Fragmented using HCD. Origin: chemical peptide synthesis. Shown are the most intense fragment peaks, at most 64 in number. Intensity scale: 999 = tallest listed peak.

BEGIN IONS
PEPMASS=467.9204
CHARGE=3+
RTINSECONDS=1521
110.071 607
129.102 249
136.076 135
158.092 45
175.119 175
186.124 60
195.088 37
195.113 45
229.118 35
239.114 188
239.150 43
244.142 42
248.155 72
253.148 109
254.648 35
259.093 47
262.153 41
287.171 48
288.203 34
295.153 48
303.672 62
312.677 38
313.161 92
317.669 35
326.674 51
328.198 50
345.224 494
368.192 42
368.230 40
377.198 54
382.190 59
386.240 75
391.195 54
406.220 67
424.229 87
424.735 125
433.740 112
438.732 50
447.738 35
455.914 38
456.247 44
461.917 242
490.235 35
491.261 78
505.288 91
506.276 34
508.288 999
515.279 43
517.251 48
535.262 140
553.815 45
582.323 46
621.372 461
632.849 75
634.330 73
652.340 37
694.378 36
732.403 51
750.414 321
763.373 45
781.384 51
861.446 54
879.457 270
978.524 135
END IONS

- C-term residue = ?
  It is arginine (R).

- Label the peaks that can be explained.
  y1 +R = 175.119; y2 +L = 288.203; y3 +G = 345.224; y4 +Y = 508.288; y4++ = 254.648; y5 +L = 621.372; y6 +E = 750.414; y7 +E = 879.457; y8 +V = 978.524; y9++ +K = 553.815; y10++ +G = 582.323; y11++ +T = 632.849; b2 +HT = 239.114; b4 +GK = 424.229; b5++ +V = 262.153; b6 +E = 652.340; b6++ = 326.674; b7 +E = 781.384; b7++ = 391.195; b8++ +L = 447.738; y1-NH3 = 158.092; y3-NH3 = 328.198; y4-NH3 = 491.261; y6-H2O = 732.403; y7-H2O = 861.446; b4-H2O = 406.220; b5-H2O = 505.288; b5-NH3 = 506.276; b5-H2O++ = 253.148; b6-H2O = 634.330; b6-H2O++ = 317.669; b7-H2O = 763.373; b7-H2O++ = 382.190; b8-H2O++ = 438.732; parent-H2O+++ = 461.917; GK internal = 186.124; VE internal = 229.118; EE internal = 259.093; TGK internal = 287.171; TGKV internal = 386.240; imm(H) = 110.071; imm(Y) = 136.076

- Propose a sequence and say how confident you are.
  * HTGKVEELYGLR, probability 99%

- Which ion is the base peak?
  m/z 508.288, ion y4, the last 4 residues (YGLR), charge 1+.